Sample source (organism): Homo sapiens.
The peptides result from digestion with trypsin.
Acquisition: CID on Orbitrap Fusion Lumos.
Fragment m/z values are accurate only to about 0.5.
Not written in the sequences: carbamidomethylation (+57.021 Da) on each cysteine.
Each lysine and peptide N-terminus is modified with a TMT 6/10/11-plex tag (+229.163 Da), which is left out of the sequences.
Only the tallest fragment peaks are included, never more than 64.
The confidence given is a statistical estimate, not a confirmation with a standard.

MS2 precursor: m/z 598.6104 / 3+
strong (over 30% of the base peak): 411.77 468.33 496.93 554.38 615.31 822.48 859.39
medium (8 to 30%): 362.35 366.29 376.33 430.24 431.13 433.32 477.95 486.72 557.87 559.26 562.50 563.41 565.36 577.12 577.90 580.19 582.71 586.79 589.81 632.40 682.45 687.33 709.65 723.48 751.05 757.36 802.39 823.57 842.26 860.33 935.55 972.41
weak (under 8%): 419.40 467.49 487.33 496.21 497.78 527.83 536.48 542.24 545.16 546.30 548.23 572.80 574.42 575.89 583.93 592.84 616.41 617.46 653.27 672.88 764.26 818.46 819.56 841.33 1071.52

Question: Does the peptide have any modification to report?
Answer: No modification to report.

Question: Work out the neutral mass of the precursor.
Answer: The calculation (m/z − 1.00728) × 3 returns 1792.809 Da.

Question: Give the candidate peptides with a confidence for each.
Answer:
#1 FSVCVLGDQQHCD: 0.99

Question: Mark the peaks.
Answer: y7 859.39; b6++ 468.33; b5 822.48; b5++ 411.77; b7++ 496.93; b8++ 554.38; y8++ 486.72; b4 723.48; y6 802.39; y3 431.13; y7++ 430.24; y4 559.26; b10++ 682.45; b6 935.55; b3 563.41; y8 972.41; b11++ 751.05; y12++ 709.65; b5 13C 823.57; y5 687.33; y7 13C 860.33; y9++ 536.48; y4-NH3 542.24; y7-H2O 841.33; y9 1071.52

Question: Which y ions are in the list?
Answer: y3, y4, y5, y6, y7, y8, y9 and y12.